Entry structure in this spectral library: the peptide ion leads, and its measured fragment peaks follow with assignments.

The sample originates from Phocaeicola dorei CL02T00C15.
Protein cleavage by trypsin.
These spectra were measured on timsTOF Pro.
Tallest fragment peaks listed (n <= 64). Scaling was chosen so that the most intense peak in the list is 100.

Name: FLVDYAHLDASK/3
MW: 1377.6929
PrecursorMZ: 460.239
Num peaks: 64
218.04 10
229.15 7
233.16 14 a(2)
251.15 9 internal-HL
279.10 17 internal-DY
280.68 7
283.18 11
298.12 10
328.14 8
328.19 11 internal-LVD
335.68 7 y(6)^2
366.22 8
367.18 9
371.19 14 y(7)^2
372.16 11 internal-YAH
378.17 11
394.25 7
409.76 10
410.14 7
420.20 15 y(4)
437.22 11
439.25 7
452.24 12
452.29 9
452.73 30 y(8)^2
462.21 7
470.73 7
485.26 16
487.19 31 internal-DYAH
508.25 10
510.25 15 y(9)^2
511.24 17
511.30 8
511.32 34
512.29 9
512.33 24
513.31 15
513.35 9
533.29 51 y(5)
558.27 15
559.78 66 y(10)^2
586.26 18
587.26 8
587.28 10
595.28 9
598.35 37
601.28 9
636.34 8
654.33 7
658.39 19
670.35 80 y(6)
671.31 11
676.40 7
704.37 12
709.43 20
715.30 12
741.39 100 y(7)
755.45 12
786.34 23
814.36 17
904.45 29 y(8)
1001.44 7
1019.48 30 y(9)
1119.55 8
P(correct): 99%

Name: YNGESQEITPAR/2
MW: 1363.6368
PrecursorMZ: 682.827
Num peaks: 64
278.11 36 b(2)
314.17 37
343.20 64
361.18 41
407.67 33
408.20 38
430.19 33
443.23 33
444.25 56 y(4)
485.71 33
505.76 48
519.78 46
525.25 46
525.77 33
538.75 50
555.28 40
557.35 33 y(5)
560.28 49
562.27 44
569.77 42
571.28 36
575.78 34
582.32 32
583.29 45
584.27 66
585.96 34
590.27 40
590.31 49
590.79 52
592.27 40
597.28 47
597.31 46
598.28 76
598.80 56
603.27 41
604.28 44
625.80 36
626.29 41
641.29 32
642.33 41
655.31 68
655.33 59
663.56 37
665.28 55
665.31 50
673.32 34
673.83 100 p-H2O^2
674.29 32
675.81 46
684.58 56
684.79 69
686.39 57 y(6)
689.32 43
730.35 38
746.77 34
766.40 32
776.35 34
787.36 44
814.43 44 y(7)
901.47 79 y(8)
970.46 36
971.43 39
1083.52 52
1087.53 60 y(10)
P(correct): 99%

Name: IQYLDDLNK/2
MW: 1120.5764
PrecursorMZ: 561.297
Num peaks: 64
217.08 10
228.14 10
244.13 18 y(2)-NH3
244.16 12
287.16 8
394.18 10
405.21 9 b(3)
438.73 10
439.74 12
448.20 9
451.24 14
469.27 9
471.26 9 y(4)-H2O
474.26 10
480.75 9
483.76 10
494.29 10
495.75 21 y(8)-H2O^2
504.28 12
504.75 9 y(8)^2
505.25 9 y(8)^2+i
507.21 20 internal-YLDD
508.26 9
510.78 14
511.92 11
512.24 13
512.25 22
512.27 15
540.78 9
541.27 11
552.29 10 p-H2O^2
552.78 13 p-NH3^2
555.97 20
563.30 13
580.81 9
583.30 14
592.30 9
593.34 9
596.30 14
604.29 34 y(5)
612.31 13
618.24 15
627.36 16
634.35 10
640.34 10
648.34 10
680.65 9
685.41 14
701.35 10
717.37 51 y(6)
718.39 11
734.35 16
749.35 13
751.42 10
752.41 9
808.41 8
826.53 8
829.43 8
829.45 11
878.45 11
880.44 100 y(7)
894.46 11
897.45 12
991.47 11 y(8)-NH3
P(correct): 99%

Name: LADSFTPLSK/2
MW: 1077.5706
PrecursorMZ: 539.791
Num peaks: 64
233.14 11
234.15 8 y(2)
271.17 10
286.17 8
300.15 18 b(3)
373.21 8
403.16 9
410.71 12
417.72 7
439.20 18
444.28 44 y(4)
472.29 10
490.23 10
490.76 9
491.26 9
497.31 8
504.29 8
522.22 8
522.28 10
527.28 13
527.32 8 y(5)-H2O
531.29 8
531.76 9
536.77 7
545.32 21 y(5)
550.26 15
553.24 10
568.27 8
572.29 9
574.30 8
608.63 9
609.32 11
617.26 8
631.31 10
635.29 8 b(6)
640.37 7
655.38 8
660.34 11
688.31 8
689.36 12
692.34 10
692.40 17 y(6)
693.40 19
703.39 11
706.31 9
707.37 8
714.87 10
715.34 12
724.31 10
739.43 8
762.42 10 y(7)-NH3
764.34 18
779.43 35 y(7)
798.36 10
819.39 8
847.51 12
849.38 8
864.43 8
867.43 9
877.39 19
877.43 16 y(8)-NH3
878.38 11
894.45 100 y(8)
965.49 37 y(9)
P(correct): 99%